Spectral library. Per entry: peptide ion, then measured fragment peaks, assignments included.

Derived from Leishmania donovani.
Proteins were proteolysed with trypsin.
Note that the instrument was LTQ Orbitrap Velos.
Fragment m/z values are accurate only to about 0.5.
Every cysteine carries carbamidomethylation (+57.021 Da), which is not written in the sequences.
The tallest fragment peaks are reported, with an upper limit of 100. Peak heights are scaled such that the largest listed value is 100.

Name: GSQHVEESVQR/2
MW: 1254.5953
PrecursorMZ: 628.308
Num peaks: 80
192.16 6
193.16 4
196.08 4
209.09 1
218.99 2
220.04 4
221.02 4
236.11 3
237.20 4
249.14 6
285.01 3
291.08 2
292.19 4
294.12 4
315.38 3
320.11 2
347.19 6
357.19 6
363.25 2
365.17 4
374.26 2 y6++
375.38 4
382.27 3 a4
384.17 2
385.26 6 y3-NH3
392.20 8 b4-H2O
398.17 4
402.38 15 y3
403.20 1 y3 M+1
410.13 8 b4
444.18 5
447.33 2
452.18 2
455.34 1
462.18 1
463.25 2
464.34 5
478.34 3
481.14 8
489.33 17 y4
492.35 5
493.15 2
500.19 9
509.26 38 b5
526.26 6
531.25 3
547.92 5
564.17 3
571.30 7
575.32 2
585.29 5
588.81 3
592.12 5
597.45 5
600.26 14 y5-H2O or y10++
603.26 2
609.75 3
638.35 3 b6
639.30 10
729.28 8 y6-H2O
730.38 21 y6-NH3
747.41 100 y6
764.30 4
767.34 24 b7
773.08 5
779.43 3
828.57 9
836.36 6 b8-H2O
838.42 2
846.54 55 y7
882.40 3
910.47 3
919.47 10
935.34 1
936.53 7
954.37 5
965.44 2
983.37 20 y8
1081.55 2 b10
1101.53 8
How sure: 0.99